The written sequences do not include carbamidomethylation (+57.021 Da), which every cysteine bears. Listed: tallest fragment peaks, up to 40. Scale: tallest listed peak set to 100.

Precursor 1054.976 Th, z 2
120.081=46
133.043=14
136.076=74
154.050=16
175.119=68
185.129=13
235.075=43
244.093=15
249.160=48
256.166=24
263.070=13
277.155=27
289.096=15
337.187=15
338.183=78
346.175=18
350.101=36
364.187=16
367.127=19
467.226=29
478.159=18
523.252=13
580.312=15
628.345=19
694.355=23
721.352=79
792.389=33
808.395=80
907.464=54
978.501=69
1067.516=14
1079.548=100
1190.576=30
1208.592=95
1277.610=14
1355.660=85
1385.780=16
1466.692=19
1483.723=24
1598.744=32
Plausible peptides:
1) LYSM(+15.99)DQFETAVNNLEYR (prob. 90%)
Mods: oxidation on M4; Elemental formula: C92H137N23O32S; Calculated mass: 2107.9521 Da; Intensity explained: 79%; Bonds covered: 15 of 16; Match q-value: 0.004; Observed mass: 2107.937 Da; Order taken from the database: L1-Y2
Assignments: 120.081 = imm. F; 136.076 = imm. Y; 175.119 = y1; 235.075 = int(SM(+15.99)); 244.093 = int(DQ); 249.160 = a2; 263.070 = int(M(+15.99)D); 277.155 = b2; 338.183 = y2; 346.175 = b3-H2O; 350.101 = int(SM(+15.99)D); 364.187 = b3; 467.226 = y3; 478.159 = int(SM(+15.99)DQ); 580.312 = y4; 694.355 = y5; 808.395 = y6; 907.464 = y7; 978.501 = y8; 1079.548 = y9; 1190.576 = y10-H2O; 1208.592 = y10; 1355.660 = y11; 1466.692 = y12-NH3; 1483.723 = y12; 1598.744 = y13

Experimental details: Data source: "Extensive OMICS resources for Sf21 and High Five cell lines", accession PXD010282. Species listed for the study: Spodoptera frugiperda and Trichoplusia ni. Enzyme used for proteolysis: trypsin. Fragment peaks have been charge-reduced to 1+ wherever their charge could be determined.